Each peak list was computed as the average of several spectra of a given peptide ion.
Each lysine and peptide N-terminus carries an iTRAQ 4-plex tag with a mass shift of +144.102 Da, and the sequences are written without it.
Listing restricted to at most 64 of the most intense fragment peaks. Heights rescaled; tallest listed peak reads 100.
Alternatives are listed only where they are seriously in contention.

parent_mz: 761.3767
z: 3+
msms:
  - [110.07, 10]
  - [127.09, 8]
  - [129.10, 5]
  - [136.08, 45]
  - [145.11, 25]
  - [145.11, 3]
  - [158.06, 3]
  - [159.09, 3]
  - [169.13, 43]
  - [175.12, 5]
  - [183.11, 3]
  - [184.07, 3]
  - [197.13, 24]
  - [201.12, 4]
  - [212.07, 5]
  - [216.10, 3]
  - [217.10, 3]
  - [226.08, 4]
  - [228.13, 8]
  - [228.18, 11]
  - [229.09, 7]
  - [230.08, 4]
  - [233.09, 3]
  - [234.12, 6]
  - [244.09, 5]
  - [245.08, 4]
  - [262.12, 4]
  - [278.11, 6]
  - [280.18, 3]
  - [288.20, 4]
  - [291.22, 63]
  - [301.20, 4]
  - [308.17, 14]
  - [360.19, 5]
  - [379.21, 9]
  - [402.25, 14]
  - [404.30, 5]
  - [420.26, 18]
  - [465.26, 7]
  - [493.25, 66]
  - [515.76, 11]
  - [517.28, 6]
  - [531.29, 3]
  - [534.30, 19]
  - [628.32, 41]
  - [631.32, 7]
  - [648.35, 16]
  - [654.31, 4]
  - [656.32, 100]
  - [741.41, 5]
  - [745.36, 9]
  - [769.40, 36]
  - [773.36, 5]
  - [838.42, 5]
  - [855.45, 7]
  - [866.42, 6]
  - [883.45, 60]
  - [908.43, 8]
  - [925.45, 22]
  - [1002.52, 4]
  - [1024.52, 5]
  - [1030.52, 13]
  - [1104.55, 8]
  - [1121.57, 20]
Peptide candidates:
#1 YANYLNFMPVYNNNEK - very strong, 99%
Calculated monoisotopic mass: 2281.1081 Da; Explained intensity: 87%; Bonds covered: 14 of 15; Residues the ladder does not order: Y11-N12
Annotated peaks:
136.08  Y immonium
145.11  intact tag
169.13  int PV-CO
197.13  int PV
216.10  int NE-CO
226.08  int NE-H2O
228.13  int LN
229.09  int NN
234.12  int NF-CO
244.09  int NE
262.12  int NF
278.11  int NY
280.18  a1
291.22  y1
308.17  b1
360.19  int PVY
379.21  b2
402.25  y2-H2O
420.26  y2
465.26  a3
493.25  b3
517.28  y3-NH3
534.30  y3
628.32  a4
631.32  y4-NH3
648.35  y4
656.32  b4
741.41  a5
745.36  y5-NH3
769.40  b5
855.45  a6
866.42  b6-NH3
883.45  b6
908.43  y6-NH3
925.45  y6
1002.52  a7
1024.52  y7
1030.52  b7
1104.55  y8-NH3
1121.57  y8

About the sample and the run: Sample organism: Plasmodium falciparum. Which fragmentation method? HCD.